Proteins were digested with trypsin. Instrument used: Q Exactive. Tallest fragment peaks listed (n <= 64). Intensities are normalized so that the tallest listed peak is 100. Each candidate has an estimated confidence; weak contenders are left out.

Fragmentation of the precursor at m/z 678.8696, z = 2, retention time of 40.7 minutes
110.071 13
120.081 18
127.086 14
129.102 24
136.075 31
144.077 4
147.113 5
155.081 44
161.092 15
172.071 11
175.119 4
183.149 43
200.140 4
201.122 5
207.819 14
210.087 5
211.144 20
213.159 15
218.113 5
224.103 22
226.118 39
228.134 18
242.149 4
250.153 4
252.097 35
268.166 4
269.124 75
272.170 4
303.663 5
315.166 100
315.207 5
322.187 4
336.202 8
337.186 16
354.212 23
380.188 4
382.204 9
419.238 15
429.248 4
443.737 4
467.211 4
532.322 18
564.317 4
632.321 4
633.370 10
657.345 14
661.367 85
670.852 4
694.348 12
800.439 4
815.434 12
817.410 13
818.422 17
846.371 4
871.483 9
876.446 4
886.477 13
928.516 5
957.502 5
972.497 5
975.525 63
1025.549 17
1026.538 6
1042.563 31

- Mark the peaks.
  161.092 (y2 +AA); 218.113 (y3 +G); 315.166 (y4 +P); 694.348 (y7 +HLE); 975.525 (y10 +PLA); 172.071 (b2 +NG); 269.124 (b3 +P); 382.204 (b4 +L); 800.439 (b8); 1042.563 (b10 +LE); 252.097 (b3-17); 144.077 (a2); 354.212 (a4); 226.118 (PGA internal); 268.166 (GPL internal); 322.187 (LAH internal); 419.238 (PLAH internal); 532.322 (PLAHL internal); 661.367 (PLAHLE internal); 110.071 (imm H)

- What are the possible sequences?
  #1 NGPLPLAHLEPGAA - very strong, 99%

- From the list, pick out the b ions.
  b2, b3, b4, b8 and b10.